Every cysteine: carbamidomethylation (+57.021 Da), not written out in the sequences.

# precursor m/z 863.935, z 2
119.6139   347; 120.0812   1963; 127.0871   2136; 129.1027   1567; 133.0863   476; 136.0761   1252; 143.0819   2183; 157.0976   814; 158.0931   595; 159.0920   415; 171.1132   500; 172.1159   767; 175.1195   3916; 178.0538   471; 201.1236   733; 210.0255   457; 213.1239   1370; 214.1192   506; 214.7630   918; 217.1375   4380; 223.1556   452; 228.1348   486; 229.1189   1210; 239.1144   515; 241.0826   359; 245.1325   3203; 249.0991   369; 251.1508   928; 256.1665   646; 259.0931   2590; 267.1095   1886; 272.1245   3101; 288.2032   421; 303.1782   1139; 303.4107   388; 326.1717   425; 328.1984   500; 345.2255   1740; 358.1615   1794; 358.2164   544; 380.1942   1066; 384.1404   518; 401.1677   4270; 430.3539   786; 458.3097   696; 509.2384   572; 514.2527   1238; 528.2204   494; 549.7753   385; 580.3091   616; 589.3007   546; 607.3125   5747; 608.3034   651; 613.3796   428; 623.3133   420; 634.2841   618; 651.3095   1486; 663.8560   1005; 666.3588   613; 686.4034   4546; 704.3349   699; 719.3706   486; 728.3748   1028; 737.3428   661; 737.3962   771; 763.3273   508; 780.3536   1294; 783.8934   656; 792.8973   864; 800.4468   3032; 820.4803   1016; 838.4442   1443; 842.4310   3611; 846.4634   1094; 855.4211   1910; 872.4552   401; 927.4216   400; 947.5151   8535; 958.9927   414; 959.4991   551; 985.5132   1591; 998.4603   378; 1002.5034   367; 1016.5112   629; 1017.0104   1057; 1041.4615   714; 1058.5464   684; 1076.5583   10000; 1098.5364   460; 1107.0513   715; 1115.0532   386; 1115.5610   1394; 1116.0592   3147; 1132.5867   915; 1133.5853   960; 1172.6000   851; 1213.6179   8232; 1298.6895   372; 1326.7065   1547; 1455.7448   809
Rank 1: [+43.0058]-VEELHEFNPMLGLR
Estimated confidence: 90%
Mods: carbamylation on the N-terminus
Explained intensity: 65%
Protein match: Pyruvate, phosphate dikinase (ppdK, A0A0S4KV12)
Taxon: Candidatus Nitrospira
Observed mass: 1725.855 Da
Order not fixed by the main ion series: P9-M10
Peak assignments: 1076.5583 -> y9, 947.5151 -> y8, 1213.6179 -> y10, 607.3125 -> y10²⁺, 686.4034 -> y6, 217.1375 -> internal ML-CO, 401.1677 -> b3, 175.1195 -> y1, 245.1325 -> internal ML, 272.1245 -> b2, 800.4468 -> y7, 259.0931 -> internal EE, 143.0819 -> b1, 120.0812 -> imm F, 855.4211 -> prec-NH3²⁺, 267.1095 -> internal HE, 345.2255 -> y3, 1326.7065 -> y11, 651.3095 -> b5, 780.3536 -> b6, 514.2527 -> b4, 380.1942 -> internal ELH, 728.3748 -> y12²⁺, 663.8560 -> y11²⁺, 251.1508 -> internal LH, 792.8973 -> y13²⁺, 1455.7448 -> y12, 1041.4615 -> b8, 458.3097 -> y4, 1058.5464 -> y9-H2O, 783.8934 -> y13-H2O²⁺, 158.0931 -> y1-NH3, 509.2384 -> internal EELH, 239.1144 -> internal HE-CO, 171.1132 -> internal LG, 328.1984 -> y3-NH3, 528.2204 -> internal HEFN, 719.3706 -> y12-H2O²⁺, 223.1556 -> internal LH-CO, 288.2032 -> y2, 623.3133 -> a5, 927.4216 -> b7, 249.0991 -> internal HE-H2O, 241.0826 -> internal EE-H2O

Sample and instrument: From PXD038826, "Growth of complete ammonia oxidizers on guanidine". Taxon: Candidatus Nitrospira inopinata. The digesting enzyme was trypsin. For these measurements the instrument was Q Exactive HF and fragmentation was done by HCD.